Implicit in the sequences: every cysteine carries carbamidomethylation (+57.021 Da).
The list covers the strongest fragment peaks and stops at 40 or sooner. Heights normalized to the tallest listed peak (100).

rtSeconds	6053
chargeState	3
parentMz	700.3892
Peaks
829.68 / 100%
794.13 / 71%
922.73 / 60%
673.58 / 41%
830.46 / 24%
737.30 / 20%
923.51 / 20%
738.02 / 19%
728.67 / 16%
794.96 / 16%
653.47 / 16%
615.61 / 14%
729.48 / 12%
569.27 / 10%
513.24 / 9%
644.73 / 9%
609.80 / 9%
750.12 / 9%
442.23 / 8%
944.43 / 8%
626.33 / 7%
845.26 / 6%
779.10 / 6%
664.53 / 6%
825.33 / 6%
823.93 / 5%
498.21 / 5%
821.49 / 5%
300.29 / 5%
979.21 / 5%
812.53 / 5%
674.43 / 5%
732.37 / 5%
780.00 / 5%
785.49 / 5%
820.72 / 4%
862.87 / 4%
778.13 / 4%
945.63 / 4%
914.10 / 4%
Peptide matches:
#1 AALWALQGGTSVVIANGTHPK[Label:13C(6)15N(2)] - 99%
Elemental formula: C88[13C]6H151N25[15N]2O27 | Calculated monoisotopic mass: 2098.1415 Da | Precursor error: +2.0 ppm | Share of listed intensity explained: 62% | Bonds covered: 9 of 20 | Protein: Delta-1-pyrroline-5-carboxylate synthase (ALDH18A1, P54886) | Protein positions: 314-334 | Species: Homo sapiens | Measured neutral mass: 2098.146 Da
Explained peaks:
732.37 → y7
944.43 → y9
644.73 → y13^2
673.58 → y14^2
794.13 → y16^2
829.68 → y17^2
922.73 → y18^2
615.61 → y18^3
979.21 → y19^2
442.23 → b4
513.24 → b5
626.33 → b6
569.27 → b12-H2O^2
737.30 → y15^2 or b7-NH3

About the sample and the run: This sample is of Homo sapiens origin. Experimental condition: strain: RPE-1; material: cell lysate; extract: GFP nanotrap immunoprecipitation; silac channels: GFP (light), GFP-SNX3 (medium), GFP-SNX12 (heavy). The proteins were cleaved with trypsin. Run on LTQ Orbitrap Velos, fragmented with CID. Fragments were measured at unit resolution, so match them within 0.5 m/z.